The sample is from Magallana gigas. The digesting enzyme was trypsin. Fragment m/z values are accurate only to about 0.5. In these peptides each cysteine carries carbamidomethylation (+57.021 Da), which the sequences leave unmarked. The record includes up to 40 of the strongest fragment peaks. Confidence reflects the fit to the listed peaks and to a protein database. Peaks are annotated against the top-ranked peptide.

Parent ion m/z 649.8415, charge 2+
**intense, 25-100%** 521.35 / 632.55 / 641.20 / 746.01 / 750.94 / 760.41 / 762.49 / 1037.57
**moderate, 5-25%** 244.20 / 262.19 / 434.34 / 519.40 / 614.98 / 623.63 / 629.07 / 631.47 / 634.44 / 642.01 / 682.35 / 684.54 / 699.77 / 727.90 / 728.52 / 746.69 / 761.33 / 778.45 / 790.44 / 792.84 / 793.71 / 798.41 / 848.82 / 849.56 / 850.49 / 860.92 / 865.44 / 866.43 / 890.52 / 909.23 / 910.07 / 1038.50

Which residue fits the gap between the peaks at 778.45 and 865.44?
For a gap of 86.99, the match is serine (S), with residue mass 87.03.

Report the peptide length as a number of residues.
A total of 11 residues.

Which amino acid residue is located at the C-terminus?
Lysine, i.e. K.

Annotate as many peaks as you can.
641.20,parent-H2O++
1037.57,y9
521.35,y5
760.41,b6-H2O
762.49,y7
634.44,y6
890.52,y8
519.40,y9++ or b4-H2O
1038.50,y9 isotope
761.33,b6-H2O isotope
244.20,b2-H2O
778.45,b6
434.34,y4
262.19,b2
865.44,b7

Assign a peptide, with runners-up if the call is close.
FNFQQISSLSK, near certain

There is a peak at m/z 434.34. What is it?
The m/z 434.34 peak is y4, meaning the last 4 residues (SLSK), charge 1+.

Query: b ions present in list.
b2, b6 and b7.